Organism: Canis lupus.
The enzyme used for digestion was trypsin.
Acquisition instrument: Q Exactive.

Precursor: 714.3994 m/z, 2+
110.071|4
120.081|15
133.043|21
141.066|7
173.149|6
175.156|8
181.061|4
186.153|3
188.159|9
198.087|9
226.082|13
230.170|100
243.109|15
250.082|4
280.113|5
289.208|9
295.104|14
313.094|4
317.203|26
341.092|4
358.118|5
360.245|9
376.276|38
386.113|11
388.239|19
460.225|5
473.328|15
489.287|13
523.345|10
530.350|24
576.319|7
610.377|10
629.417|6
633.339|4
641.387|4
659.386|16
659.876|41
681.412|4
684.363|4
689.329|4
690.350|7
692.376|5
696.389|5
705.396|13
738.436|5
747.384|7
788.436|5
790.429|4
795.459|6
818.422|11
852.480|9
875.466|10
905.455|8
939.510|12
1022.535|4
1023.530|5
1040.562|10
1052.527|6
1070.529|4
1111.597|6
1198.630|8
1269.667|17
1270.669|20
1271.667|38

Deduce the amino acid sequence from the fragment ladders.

Precursor m/z 714.3994, charge 2+, neutral mass 1426.784 Da.

We read the y series from the C-terminus, starting from water plus a proton (19.018):
y1 376.276: +357.258 = K(+229.16)
y2 523.345: +147.069 = F
y3 610.377: +87.032 = S
y4 681.412: +71.035 = A
y5 738.436: +57.024 = G
y6 795.459: +57.023 = G
y7 852.480: +57.021 = G
y8 939.510: +87.030 = S
y9 1040.562: +101.052 = T
y10 1111.597: +71.035 = A
From the last y ion to the whole peptide (MH+): 316.19 = S with the terminal +229.16

For the b series, read from the N-terminus and start from a proton (1.007):
b1 317.203: +316.196 = S with the terminal +229.16
b2 388.239: +71.036 = A
b3 489.287: +101.048 = T
b4 576.319: +87.032 = S
b5 633.339: +57.020 = G
b? 747.384: +114.045 = tentatively N, or G + G
b? 818.422: +71.038 = A
b? 905.455: +87.033 = S
b? 1052.527: +147.072 = F
Going from the last b ion to the whole peptide (MH+ minus water): 357.25 = K(+229.16)

matched_peptide = (+229.16)-SATSGGGASFK(+229.16); calculated_mass = 1426.782 Da.

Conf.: confident, 99%
Ion assignments: Imm-F (120.08); intact tag (230.17); GGGA internal (243.11); a1 (289.21); b1 (317.20); a2 (360.25); y1 (376.28); b2 (388.24); b3 (489.29); y2 (523.35); b4 (576.32); y3 (610.38); b5 (633.34); y4 (681.41); parent-H2O++ (705.40); y5 (738.44); b7 (747.38); a8 (790.43); y6 (795.46); b8 (818.42); y7 (852.48); b9 (905.46); y8 (939.51); y9-NH3 (1023.53); y9 (1040.56); b10 (1052.53); y10 (1111.60)